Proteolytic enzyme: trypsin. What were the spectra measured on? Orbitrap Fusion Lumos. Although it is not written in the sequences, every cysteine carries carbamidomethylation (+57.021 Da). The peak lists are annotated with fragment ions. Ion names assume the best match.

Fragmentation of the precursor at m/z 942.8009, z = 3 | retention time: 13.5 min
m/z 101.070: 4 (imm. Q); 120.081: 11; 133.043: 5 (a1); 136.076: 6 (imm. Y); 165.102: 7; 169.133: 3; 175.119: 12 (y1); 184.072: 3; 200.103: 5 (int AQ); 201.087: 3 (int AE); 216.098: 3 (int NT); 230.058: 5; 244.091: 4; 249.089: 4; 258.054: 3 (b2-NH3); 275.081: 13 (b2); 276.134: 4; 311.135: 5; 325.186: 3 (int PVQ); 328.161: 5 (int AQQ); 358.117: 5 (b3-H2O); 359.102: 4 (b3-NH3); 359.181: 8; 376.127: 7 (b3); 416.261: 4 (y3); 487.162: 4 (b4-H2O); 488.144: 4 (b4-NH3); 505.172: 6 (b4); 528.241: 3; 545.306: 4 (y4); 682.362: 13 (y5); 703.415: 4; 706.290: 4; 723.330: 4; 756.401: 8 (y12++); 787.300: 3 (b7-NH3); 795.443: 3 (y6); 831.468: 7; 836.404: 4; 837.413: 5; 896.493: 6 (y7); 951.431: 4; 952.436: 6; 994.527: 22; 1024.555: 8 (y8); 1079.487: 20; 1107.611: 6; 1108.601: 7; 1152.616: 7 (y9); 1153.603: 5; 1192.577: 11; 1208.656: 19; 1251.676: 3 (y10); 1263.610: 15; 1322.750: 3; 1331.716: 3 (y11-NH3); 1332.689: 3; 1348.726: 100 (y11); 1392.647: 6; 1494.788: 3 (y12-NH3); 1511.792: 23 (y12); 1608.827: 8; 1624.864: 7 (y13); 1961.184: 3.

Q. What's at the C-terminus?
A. Arginine, i.e. R.

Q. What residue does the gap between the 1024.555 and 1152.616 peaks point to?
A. Gap 128.061: glutamine (Q), residue mass 128.059.

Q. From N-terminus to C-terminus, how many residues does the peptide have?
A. 24 residues long.

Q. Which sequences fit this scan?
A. CNTEVAEAQQALYPVQQTIHELQR 99%

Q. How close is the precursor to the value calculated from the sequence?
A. The theoretical m/z is 942.7995, which gives an error of +1.5 ppm.

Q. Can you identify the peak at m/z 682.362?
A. For m/z 682.362, the assignment is y5: the last 5 residues (HELQR), charge 1+.